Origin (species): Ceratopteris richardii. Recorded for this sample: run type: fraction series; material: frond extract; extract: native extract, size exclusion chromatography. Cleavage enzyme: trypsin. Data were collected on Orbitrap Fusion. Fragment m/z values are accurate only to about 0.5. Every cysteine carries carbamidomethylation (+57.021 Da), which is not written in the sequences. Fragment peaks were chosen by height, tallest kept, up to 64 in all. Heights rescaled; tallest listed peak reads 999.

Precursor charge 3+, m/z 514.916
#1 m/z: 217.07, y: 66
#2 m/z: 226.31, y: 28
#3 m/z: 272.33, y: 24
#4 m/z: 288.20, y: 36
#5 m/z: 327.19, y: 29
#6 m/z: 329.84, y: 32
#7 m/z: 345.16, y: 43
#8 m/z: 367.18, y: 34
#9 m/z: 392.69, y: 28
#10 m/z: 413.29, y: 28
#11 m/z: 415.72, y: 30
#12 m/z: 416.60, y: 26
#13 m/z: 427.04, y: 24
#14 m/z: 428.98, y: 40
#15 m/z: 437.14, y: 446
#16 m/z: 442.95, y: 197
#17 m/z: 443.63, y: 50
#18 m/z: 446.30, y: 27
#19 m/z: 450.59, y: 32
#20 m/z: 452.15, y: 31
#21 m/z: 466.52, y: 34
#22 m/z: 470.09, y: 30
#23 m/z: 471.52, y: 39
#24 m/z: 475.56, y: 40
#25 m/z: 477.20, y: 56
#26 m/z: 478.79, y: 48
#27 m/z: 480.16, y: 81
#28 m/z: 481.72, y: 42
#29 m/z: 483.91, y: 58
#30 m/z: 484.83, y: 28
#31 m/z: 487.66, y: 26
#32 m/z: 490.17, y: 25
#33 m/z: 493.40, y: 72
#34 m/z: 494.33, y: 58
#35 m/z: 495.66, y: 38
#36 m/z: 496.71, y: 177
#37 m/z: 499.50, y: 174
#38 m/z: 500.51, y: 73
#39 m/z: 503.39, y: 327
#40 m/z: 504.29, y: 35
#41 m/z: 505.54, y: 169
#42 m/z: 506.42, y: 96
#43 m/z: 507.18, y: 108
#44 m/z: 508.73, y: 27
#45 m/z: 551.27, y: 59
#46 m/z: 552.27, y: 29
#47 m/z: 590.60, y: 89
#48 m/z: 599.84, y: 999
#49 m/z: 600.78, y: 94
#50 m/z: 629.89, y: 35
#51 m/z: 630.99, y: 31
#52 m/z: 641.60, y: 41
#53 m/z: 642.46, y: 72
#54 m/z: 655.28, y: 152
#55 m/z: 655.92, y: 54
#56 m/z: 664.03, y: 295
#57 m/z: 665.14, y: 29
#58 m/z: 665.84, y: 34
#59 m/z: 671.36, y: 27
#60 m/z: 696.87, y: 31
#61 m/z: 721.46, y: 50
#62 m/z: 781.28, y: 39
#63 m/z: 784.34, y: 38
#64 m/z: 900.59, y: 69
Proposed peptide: TDQPTGLVNHM(ox)ASR
P(correct): 99%
Next best: none close
Neutral mass: 1541.726 Da
Fragment matches:
#1 m/z: 217.07, y: 66, annotation: b2
#2 m/z: 226.31, y: 28, annotation: none
#3 m/z: 272.33, y: 24, annotation: none
#4 m/z: 288.20, y: 36, annotation: none
#5 m/z: 327.19, y: 29, annotation: none
#6 m/z: 329.84, y: 32, annotation: none
#7 m/z: 345.16, y: 43, annotation: b3
#8 m/z: 367.18, y: 34, annotation: none
#9 m/z: 392.69, y: 28, annotation: none
#10 m/z: 413.29, y: 28, annotation: none
#11 m/z: 415.72, y: 30, annotation: none
#12 m/z: 416.60, y: 26, annotation: none
#13 m/z: 427.04, y: 24, annotation: none
#14 m/z: 428.98, y: 40, annotation: none
#15 m/z: 437.14, y: 446, annotation: y12-H2O+++
#16 m/z: 442.95, y: 197, annotation: y12+++
#17 m/z: 443.63, y: 50, annotation: none
#18 m/z: 446.30, y: 27, annotation: none
#19 m/z: 450.59, y: 32, annotation: none
#20 m/z: 452.15, y: 31, annotation: none
#21 m/z: 466.52, y: 34, annotation: none
#22 m/z: 470.09, y: 30, annotation: none
#23 m/z: 471.52, y: 39, annotation: none
#24 m/z: 475.56, y: 40, annotation: none
#25 m/z: 477.20, y: 56, annotation: none
#26 m/z: 478.79, y: 48, annotation: none
#27 m/z: 480.16, y: 81, annotation: y4
#28 m/z: 481.72, y: 42, annotation: none
#29 m/z: 483.91, y: 58, annotation: none
#30 m/z: 484.83, y: 28, annotation: none
#31 m/z: 487.66, y: 26, annotation: none
#32 m/z: 490.17, y: 25, annotation: none
#33 m/z: 493.40, y: 72, annotation: none
#34 m/z: 494.33, y: 58, annotation: none
#35 m/z: 495.66, y: 38, annotation: none
#36 m/z: 496.71, y: 177, annotation: none
#37 m/z: 499.50, y: 174, annotation: none
#38 m/z: 500.51, y: 73, annotation: none
#39 m/z: 503.39, y: 327, annotation: none
#40 m/z: 504.29, y: 35, annotation: none
#41 m/z: 505.54, y: 169, annotation: none
#42 m/z: 506.42, y: 96, annotation: none
#43 m/z: 507.18, y: 108, annotation: none
#44 m/z: 508.73, y: 27, annotation: none
#45 m/z: 551.27, y: 59, annotation: y10++
#46 m/z: 552.27, y: 29, annotation: none
#47 m/z: 590.60, y: 89, annotation: none
#48 m/z: 599.84, y: 999, annotation: y11++
#49 m/z: 600.78, y: 94, annotation: none
#50 m/z: 629.89, y: 35, annotation: none
#51 m/z: 630.99, y: 31, annotation: none
#52 m/z: 641.60, y: 41, annotation: none
#53 m/z: 642.46, y: 72, annotation: none
#54 m/z: 655.28, y: 152, annotation: y12-NH3++ or y12-H2O++
#55 m/z: 655.92, y: 54, annotation: none
#56 m/z: 664.03, y: 295, annotation: y12++
#57 m/z: 665.14, y: 29, annotation: none
#58 m/z: 665.84, y: 34, annotation: none
#59 m/z: 671.36, y: 27, annotation: none
#60 m/z: 696.87, y: 31, annotation: none
#61 m/z: 721.46, y: 50, annotation: none
#62 m/z: 781.28, y: 39, annotation: none
#63 m/z: 784.34, y: 38, annotation: none
#64 m/z: 900.59, y: 69, annotation: none